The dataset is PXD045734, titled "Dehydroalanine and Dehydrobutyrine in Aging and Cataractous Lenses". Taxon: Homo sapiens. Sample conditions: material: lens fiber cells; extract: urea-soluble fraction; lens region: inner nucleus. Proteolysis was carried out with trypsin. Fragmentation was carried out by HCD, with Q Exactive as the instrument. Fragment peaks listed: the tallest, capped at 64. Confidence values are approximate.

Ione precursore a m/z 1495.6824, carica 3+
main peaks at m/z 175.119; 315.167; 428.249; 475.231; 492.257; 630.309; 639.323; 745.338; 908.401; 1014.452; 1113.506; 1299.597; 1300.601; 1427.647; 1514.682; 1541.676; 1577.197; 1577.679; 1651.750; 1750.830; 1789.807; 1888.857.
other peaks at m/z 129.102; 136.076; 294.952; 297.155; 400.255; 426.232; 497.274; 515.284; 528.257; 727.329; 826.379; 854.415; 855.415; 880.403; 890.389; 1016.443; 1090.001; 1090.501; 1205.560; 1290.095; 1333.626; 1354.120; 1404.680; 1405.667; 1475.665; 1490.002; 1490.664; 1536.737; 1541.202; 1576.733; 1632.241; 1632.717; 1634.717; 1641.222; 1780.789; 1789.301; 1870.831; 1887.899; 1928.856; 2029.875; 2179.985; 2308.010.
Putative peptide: KGELSDDYPSLQAMGWEGNEVGSFHVHSGAWVC[Carbamidomethyl]SQFPGYR (near certain)
Mods: carbamidomethylation on C33 | Calculated mass: 4484.0015 Da | Error: +5.3 ppm | Bond coverage: 24 of 39 | Taxon: Homo sapiens | Observed mass: 4484.025 Da | Order not shown by the fragments: K1-E3, P9-L11, G15-W16, E17-V21, G22-F24, G29-A30, S34-Q35, P37-Y39
Assigned peaks: 136.08 = immonium Y, 175.12 = y1, 297.16 = b3-H2O, 315.17 = b3, 400.26 = a4, 428.25 = b4, 475.23 = y4-NH3, 492.26 = y4, 497.27 = b5-H2O, 515.28 = b5, 630.31 = b6, 639.32 = y5, 727.33 = b7-H2O, 745.34 = b7, 826.38 = y14^2, 854.42 = y7, 855.42 = y7 13C, 880.40 = a8, 890.39 = b8-H2O, 908.40 = b8, 1014.45 = y8, 1090.00 = y19^2, 1090.50 = y19^2 13C, 1113.51 = y9, 1205.56 = b11, 1299.60 = y10, 1300.60 = y10 13C, 1333.63 = b12, 1354.12 = y24^2, 1404.68 = b13, 1427.65 = y12, 1475.67 = y26^2, 1490.00 = p-NH3^3, 1514.68 = y13, 1541.20 = y27^2, 1632.24 = y29-NH3^2, 1634.72 = y14-NH3, 1651.75 = y14, 1750.83 = y15, 1780.79 = y32-NH3^2, 1789.30 = y32^2, 1789.81 = y32^2 13C, 1870.83 = y33^2, 1887.90 = y16